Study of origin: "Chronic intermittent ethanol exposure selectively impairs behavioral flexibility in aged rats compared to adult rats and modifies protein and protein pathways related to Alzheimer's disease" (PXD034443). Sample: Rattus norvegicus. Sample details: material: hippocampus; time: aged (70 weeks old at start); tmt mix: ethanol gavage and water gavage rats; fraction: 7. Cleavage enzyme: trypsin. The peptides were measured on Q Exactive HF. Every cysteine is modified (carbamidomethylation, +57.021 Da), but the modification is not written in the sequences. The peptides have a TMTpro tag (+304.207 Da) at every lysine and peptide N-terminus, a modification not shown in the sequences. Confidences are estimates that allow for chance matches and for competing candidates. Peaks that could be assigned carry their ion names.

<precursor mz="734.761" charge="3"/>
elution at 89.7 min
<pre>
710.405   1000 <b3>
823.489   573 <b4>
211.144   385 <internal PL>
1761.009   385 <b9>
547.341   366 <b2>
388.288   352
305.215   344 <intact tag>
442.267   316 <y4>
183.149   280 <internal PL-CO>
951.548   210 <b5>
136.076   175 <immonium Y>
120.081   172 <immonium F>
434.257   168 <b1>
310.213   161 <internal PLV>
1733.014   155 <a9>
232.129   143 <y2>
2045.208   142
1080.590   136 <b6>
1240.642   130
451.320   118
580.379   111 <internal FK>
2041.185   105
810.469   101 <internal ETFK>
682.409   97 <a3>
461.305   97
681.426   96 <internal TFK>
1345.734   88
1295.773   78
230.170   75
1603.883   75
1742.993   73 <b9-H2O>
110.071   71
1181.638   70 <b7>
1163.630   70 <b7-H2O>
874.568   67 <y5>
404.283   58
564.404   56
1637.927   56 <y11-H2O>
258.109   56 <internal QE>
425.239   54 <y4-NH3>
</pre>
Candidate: ELYLQETFKPLVN
Reliability: high, 99%
Other contenders: none
PTMs: only the fixed ones; Molecular formula: C91[13C]14H166N18[15N]4O28; Calculated mass: 2201.2593 Da; Bond coverage: 10 of 12; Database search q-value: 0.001; Protein: Protein kinase AMP-activated non-catalytic subunit gamma 2 (Prkag2, A0A140UHX4); Measured neutral mass: 2201.261 Da; Stretches of unproven order: P10-L11, V12-N13